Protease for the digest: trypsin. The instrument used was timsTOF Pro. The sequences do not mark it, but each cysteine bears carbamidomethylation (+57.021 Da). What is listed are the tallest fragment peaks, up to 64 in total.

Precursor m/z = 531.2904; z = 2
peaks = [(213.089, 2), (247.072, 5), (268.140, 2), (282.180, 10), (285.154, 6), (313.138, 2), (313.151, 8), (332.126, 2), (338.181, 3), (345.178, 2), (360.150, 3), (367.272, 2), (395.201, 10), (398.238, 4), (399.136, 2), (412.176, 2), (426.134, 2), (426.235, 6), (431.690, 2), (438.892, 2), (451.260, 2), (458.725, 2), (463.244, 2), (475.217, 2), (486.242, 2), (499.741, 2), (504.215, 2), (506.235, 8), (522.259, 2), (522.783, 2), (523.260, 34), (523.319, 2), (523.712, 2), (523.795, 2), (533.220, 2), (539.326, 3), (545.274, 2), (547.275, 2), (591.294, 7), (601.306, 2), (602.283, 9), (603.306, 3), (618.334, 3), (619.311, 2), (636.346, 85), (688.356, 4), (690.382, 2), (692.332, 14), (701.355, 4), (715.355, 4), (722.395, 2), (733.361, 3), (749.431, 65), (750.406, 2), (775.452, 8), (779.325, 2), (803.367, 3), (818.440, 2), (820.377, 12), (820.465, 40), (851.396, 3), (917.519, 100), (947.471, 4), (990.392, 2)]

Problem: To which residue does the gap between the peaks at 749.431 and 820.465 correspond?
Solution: The separation is 71.034, consistent with alanine (A) at residue mass 71.037.

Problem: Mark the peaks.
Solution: y2 +YR 338.181 | y3 +G 395.201 | y4 +Q 523.260 | y5 +I 636.346 | y6 +I 749.431 | y7 +A 820.465 | y8 +P 917.519 | b4 313.151 | b5 +I 426.235 | b6 +I 539.326 | y4-NH3 506.235 | y5-NH3 619.311 | a4 285.154 | a5 398.238 | prec-NH3^2 522.783 | internal PAI 282.180

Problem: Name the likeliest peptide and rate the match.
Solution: {"GSPAIIQGYR": "99%"}

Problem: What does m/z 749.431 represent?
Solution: Peak m/z 749.431 -> y6: the last 6 residues (IIQGYR), charge 1+.